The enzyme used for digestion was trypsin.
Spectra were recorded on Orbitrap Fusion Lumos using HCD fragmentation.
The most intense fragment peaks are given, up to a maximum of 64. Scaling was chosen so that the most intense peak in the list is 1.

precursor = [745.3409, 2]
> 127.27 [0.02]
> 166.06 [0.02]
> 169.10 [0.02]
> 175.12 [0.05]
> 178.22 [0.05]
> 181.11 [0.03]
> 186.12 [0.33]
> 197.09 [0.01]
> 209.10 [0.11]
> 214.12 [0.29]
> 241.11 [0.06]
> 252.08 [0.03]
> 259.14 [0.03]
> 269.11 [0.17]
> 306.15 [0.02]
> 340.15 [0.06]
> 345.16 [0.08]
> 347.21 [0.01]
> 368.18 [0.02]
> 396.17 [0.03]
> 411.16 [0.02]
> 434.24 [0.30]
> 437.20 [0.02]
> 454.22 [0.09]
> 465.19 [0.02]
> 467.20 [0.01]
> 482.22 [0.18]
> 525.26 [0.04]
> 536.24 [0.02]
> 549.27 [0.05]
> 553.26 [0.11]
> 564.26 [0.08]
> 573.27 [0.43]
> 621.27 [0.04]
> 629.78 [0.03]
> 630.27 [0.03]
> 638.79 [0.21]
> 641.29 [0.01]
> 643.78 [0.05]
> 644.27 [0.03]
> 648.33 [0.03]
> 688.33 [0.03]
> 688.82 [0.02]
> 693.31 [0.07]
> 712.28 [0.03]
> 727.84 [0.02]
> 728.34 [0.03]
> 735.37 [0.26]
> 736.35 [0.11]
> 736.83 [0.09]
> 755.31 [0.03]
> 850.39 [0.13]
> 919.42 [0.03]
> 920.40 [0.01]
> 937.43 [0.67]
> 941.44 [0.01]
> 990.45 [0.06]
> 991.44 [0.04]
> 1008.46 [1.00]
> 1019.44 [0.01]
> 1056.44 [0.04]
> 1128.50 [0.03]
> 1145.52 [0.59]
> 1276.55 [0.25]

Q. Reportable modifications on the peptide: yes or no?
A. No modification to report.

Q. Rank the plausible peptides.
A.
* NVMHASDSVDSATR - 99%

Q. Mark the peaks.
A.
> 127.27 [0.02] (unassigned)
> 166.06 [0.02] (unassigned)
> 169.10 [0.02] (unassigned)
> 175.12 [0.05] (y1)
> 178.22 [0.05] (unassigned)
> 181.11 [0.03] (internal HA-CO)
> 186.12 [0.33] (a2)
> 197.09 [0.01] (b2-NH3)
> 209.10 [0.11] (internal HA)
> 214.12 [0.29] (b2)
> 241.11 [0.06] (internal MH-CO)
> 252.08 [0.03] (unassigned)
> 259.14 [0.03] (y2-NH3)
> 269.11 [0.17] (internal MH)
> 306.15 [0.02] (unassigned)
> 340.15 [0.06] (internal MHA)
> 345.16 [0.08] (b3)
> 347.21 [0.01] (y3)
> 368.18 [0.02] (internal VMH)
> 396.17 [0.03] (unassigned)
> 411.16 [0.02] (internal HASD)
> 434.24 [0.30] (y4)
> 437.20 [0.02] (unassigned)
> 454.22 [0.09] (a4)
> 465.19 [0.02] (b4-NH3)
> 467.20 [0.01] (unassigned)
> 482.22 [0.18] (b4)
> 525.26 [0.04] (a5)
> 536.24 [0.02] (unassigned)
> 549.27 [0.05] (y5)
> 553.26 [0.11] (b5)
> 564.26 [0.08] (y11-H2O^2)
> 573.27 [0.43] (y11^2)
> 621.27 [0.04] (unassigned)
> 629.78 [0.03] (y12-H2O^2)
> 630.27 [0.03] (y12-NH3^2)
> 638.79 [0.21] (y12^2)
> 641.29 [0.01] (unassigned)
> 643.78 [0.05] (unassigned)
> 644.27 [0.03] (unassigned)
> 648.33 [0.03] (y6)
> 688.33 [0.03] (y13^2)
> 688.82 [0.02] (unassigned)
> 693.31 [0.07] (unassigned)
> 712.28 [0.03] (unassigned)
> 727.84 [0.02] (unassigned)
> 728.34 [0.03] (unassigned)
> 735.37 [0.26] (y7)
> 736.35 [0.11] (unassigned)
> 736.83 [0.09] (precursor-NH3^2)
> 755.31 [0.03] (b7)
> 850.39 [0.13] (y8)
> 919.42 [0.03] (y9-H2O)
> 920.40 [0.01] (y9-NH3)
> 937.43 [0.67] (y9)
> 941.44 [0.01] (unassigned)
> 990.45 [0.06] (y10-H2O)
> 991.44 [0.04] (y10-NH3)
> 1008.46 [1.00] (y10)
> 1019.44 [0.01] (unassigned)
> 1056.44 [0.04] (b10)
> 1128.50 [0.03] (y11-NH3)
> 1145.52 [0.59] (y11)
> 1276.55 [0.25] (y12)

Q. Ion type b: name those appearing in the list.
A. b2, b3, b4, b5, b7 and b10.

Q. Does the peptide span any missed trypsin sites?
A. No.

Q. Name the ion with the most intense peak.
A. You are looking at y10 at m/z 1008.46, which corresponds to the last 10 residues (ASDSVDSATR), charge 1+.

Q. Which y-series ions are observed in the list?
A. y1, y3, y4, y5, y6, y7, y8, y9, y10, y11, y12 and y13.